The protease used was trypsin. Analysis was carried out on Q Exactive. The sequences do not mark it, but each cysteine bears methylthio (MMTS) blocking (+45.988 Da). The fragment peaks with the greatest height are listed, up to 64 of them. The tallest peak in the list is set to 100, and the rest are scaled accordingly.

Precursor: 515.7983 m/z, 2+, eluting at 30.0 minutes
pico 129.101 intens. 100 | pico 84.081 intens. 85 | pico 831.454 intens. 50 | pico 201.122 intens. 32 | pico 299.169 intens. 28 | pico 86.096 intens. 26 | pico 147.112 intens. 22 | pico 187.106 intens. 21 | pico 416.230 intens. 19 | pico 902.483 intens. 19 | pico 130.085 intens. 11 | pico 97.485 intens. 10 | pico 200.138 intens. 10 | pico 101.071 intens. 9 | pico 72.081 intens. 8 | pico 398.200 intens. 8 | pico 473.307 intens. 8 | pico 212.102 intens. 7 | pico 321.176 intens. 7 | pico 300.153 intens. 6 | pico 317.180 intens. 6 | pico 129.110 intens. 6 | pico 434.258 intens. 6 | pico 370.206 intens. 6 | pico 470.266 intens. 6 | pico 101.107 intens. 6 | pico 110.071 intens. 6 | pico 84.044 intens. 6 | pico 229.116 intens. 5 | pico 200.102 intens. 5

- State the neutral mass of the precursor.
  Using (m/z − 1.00728) × 2, the mass is 1029.582 Da.

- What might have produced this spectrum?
  1. KAPNSVISSK - confident

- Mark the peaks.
  72.081 V immonium, 84.081 K-17 immonium, 86.096 L/I immonium, 101.107 a1, 129.101 y1-18, 130.085 y1-17, 147.112 y1, 200.138 b2, 299.169 b6^2+, 321.176 y3, 398.200 internal PNSV, 416.230 y8^2+, 434.258 y4, 831.454 y8, 902.483 y9

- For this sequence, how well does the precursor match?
  The calculated value is m/z 515.7982, and the resulting error is +0.2 ppm.

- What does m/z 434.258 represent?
  It is y4 at m/z 434.258: the last 4 residues (ISSK), charge 1+.

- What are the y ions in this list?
  y1, y3, y4, y8 and y9.

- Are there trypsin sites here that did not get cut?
  Missed after K1; count 1.